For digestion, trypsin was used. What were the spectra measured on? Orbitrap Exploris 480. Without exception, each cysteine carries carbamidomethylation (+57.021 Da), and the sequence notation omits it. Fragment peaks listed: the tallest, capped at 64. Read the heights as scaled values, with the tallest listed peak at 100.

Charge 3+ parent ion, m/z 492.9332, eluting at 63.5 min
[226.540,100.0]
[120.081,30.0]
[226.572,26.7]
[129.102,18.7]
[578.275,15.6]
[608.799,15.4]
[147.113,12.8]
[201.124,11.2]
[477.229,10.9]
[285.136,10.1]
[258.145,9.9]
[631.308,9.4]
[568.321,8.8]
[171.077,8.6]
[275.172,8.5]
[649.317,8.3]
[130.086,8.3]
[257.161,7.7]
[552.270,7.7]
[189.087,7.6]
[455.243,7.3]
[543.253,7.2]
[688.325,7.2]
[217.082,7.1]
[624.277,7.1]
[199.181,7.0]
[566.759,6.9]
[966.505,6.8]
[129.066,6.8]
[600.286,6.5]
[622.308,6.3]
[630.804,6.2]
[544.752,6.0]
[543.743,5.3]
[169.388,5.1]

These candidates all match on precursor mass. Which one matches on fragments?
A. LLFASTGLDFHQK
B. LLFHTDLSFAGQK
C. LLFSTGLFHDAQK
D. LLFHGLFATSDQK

Answer: D, LLFHGLFATSDQK. Matched b and y ions per candidate: 3 for A, 4 for B, 3 for C and 9 for D.

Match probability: 0.99
Fragment annotation: 147.11: y1, 275.17: y2, 477.23: y4, 578.28: y5, 649.32: y6, 455.24: y8 2+, 966.51: y9, 552.27: y10 2+, 568.32: b5, 129.10: y1-H2O, 130.09: y1-NH3, 257.16: y2-H2O, 258.15: y2-NH3, 631.31: y6-H2O, 199.18: a2, 120.08: Imm-F